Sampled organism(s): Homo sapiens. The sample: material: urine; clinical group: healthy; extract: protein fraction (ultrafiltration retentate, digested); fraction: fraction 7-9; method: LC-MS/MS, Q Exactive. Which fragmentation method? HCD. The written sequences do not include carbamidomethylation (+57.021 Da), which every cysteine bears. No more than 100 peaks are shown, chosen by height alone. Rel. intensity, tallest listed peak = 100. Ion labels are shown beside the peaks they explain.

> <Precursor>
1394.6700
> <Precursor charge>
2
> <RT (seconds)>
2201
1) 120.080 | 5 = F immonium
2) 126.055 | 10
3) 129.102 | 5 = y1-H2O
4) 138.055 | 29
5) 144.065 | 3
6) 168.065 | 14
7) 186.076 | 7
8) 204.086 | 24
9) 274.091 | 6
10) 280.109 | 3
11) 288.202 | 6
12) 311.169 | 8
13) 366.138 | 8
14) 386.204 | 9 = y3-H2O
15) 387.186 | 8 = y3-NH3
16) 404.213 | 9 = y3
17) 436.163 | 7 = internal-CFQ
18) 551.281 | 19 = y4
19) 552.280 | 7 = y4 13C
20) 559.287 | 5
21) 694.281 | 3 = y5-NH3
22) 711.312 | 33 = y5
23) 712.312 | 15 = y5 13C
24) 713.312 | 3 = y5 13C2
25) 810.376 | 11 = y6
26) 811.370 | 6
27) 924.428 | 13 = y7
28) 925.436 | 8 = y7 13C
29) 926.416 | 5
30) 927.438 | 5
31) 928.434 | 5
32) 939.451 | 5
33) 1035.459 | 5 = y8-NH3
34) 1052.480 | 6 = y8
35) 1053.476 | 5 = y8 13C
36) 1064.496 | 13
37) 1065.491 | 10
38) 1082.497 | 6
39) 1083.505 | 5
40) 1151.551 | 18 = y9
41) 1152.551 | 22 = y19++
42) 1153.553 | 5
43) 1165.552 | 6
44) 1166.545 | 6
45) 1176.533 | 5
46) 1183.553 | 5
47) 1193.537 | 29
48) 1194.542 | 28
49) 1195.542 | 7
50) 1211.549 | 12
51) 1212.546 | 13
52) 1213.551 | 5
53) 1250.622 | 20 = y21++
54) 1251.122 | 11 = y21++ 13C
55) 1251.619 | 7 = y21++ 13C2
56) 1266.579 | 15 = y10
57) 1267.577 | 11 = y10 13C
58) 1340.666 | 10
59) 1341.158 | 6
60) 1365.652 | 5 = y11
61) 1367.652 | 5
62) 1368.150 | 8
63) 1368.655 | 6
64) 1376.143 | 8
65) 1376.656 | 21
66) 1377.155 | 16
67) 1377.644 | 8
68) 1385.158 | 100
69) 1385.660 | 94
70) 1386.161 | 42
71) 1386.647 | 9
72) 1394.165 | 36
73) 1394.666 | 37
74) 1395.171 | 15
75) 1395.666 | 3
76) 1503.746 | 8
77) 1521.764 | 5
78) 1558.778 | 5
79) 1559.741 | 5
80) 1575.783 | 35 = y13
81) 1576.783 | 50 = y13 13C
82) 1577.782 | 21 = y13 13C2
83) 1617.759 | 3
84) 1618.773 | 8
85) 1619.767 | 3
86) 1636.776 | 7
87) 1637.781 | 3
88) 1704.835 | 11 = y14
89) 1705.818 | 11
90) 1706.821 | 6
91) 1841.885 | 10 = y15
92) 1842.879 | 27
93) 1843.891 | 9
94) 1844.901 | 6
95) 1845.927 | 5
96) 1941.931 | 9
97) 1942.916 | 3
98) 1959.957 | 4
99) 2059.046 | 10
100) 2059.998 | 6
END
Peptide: CKPVN[+0.9840]TFVHEPLVDVQNVCFQEK (prob. 90%) or CKPVNTFVHEPLVDVQNVCFQEK at M+1 (prob. 5%)
PTMs: deamidation on N5
Calculated mass: 2787.3360 Da
Error: -3.8 ppm
Share of listed intensity explained: 32%
Backbone bonds with an ion: 14 of 22
Organism: Homo sapiens
Measured neutral mass: 2787.325 Da